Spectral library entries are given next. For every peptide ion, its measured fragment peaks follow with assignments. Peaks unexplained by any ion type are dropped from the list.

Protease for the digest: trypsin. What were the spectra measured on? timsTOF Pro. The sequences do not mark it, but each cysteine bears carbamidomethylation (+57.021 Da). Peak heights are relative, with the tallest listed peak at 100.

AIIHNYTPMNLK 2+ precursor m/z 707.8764
343.1417	6	int(PMN)
374.2370	4	y3+
407.2751	10	a4+
435.2687	10	b4+
456.2279	4	int(PMNL)
549.3104	11	b5+
550.7602	3	y9-NH3++
569.2762	2	b10-H2O++
585.3076	6	y5-NH3+
602.3295	26	y5+
684.3810	2	a6+
698.8635	6	precursor-H2O++
703.3767	17	y6+
712.3717	9	b6+
795.4171	8	b7-H2O+
796.3985	5	b7-NH3+
813.4261	18	b7+
866.4428	14	y7+
962.4653	4	y8-H2O+
980.4824	29	y8+
1041.5149	10	b9+
1117.5414	74	y9+
1155.5532	4	b10+
1156.5604	5	b10+ 13C
1230.6255	33	y10+
1414.7488	100	precursor+
Probability: 0.99

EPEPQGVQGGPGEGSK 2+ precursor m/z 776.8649
542.2526	3	y12-NH3++
550.7728	5	y12++
563.2452	6	b5-H2O+
574.2818	2	y6+
590.7829	12	y13-NH3++
620.2630	16	b6-H2O+
631.2989	10	y7+
654.8104	4	y14-H2O++
663.8079	3	y14++
688.3222	20	y8+
768.3585	12	precursor-NH3++
816.3790	25	y9+
847.3901	4	b8-H2O+
915.4472	3	y10+
972.4705	18	y11+
979.4345	3	b10+
1197.5784	90	y13+
1552.7206	100	precursor+
Probability: 0.99

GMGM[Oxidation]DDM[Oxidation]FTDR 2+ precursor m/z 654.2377
246.0907	15	b3+
391.1931	30	y3+
520.2441	10	y4-H2O+
538.2598	44	y4+
621.2962	16	y5-CH4SO+
622.2338	24	precursor-CH4SO++
685.2932	56	y5+
736.3250	61	y6-CH4SO+
782.3062	14	y6-H2O+
800.3173	42	y6+
851.3501	71	y7-CH4SO+
915.3530	97	y7+
1055.4095	100	y9-CH4SO+
1119.4059	55	y9+
1186.4524	29	y10-CH4SO+
Probability: 0.98

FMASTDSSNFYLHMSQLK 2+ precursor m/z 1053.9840
350.1541	1	b3+
475.2848	2	y4+
606.3253	2	y5+
653.2589	1	b6+
743.3823	5	y6+
835.8936	1	y14++
856.4702	3	y7+
879.4147	1	y15++
980.9449	1	b17++
1019.5192	1	y8+
1088.4396	1	b10+
1166.6016	1	y9+
1454.6982	2	y12+
1828.8514	6	y16+
2106.9556	100	precursor+
Probability: 0.99